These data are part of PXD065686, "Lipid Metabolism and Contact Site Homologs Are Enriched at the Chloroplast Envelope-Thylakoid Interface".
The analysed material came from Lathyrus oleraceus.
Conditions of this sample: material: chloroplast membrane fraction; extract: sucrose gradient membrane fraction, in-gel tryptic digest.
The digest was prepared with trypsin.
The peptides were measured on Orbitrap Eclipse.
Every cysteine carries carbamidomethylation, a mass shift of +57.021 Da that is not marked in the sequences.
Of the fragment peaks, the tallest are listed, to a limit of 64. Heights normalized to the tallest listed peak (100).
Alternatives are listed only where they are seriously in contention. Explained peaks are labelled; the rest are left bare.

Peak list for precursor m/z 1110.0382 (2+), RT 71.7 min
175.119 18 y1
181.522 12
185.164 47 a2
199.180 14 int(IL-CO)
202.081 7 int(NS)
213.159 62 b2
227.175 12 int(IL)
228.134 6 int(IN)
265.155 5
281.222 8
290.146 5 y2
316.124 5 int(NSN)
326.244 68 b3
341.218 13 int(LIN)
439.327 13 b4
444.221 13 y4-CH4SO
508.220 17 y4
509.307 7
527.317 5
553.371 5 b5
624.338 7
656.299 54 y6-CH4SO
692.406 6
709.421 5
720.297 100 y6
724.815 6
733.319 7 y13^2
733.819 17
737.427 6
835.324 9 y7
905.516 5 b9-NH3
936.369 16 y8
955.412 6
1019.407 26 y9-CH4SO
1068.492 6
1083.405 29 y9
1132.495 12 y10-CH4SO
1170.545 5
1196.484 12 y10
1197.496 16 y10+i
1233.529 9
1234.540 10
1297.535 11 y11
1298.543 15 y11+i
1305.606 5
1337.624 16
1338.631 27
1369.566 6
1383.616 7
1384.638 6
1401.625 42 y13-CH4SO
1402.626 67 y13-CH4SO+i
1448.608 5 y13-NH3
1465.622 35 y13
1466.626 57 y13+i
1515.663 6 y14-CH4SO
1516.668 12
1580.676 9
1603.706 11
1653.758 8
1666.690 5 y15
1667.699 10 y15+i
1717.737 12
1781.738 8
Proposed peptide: VILINSNPATIM[+15.9949]TDPDM[+15.9949]ADR
Estimated confidence: secure, 99%
Chemical formula: C92H155N25O34S2; Mass error: +0.4 ppm; Share of listed intensity explained: 77%; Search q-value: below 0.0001; Protein: Carbamoyl phosphate synthase arginine-specific large chain, chloroplastic (KIW84_057661, A0A9D5AP59); Position in protein: 122-141; Species: Pisum sativum; Measured neutral mass: 2218.062 Da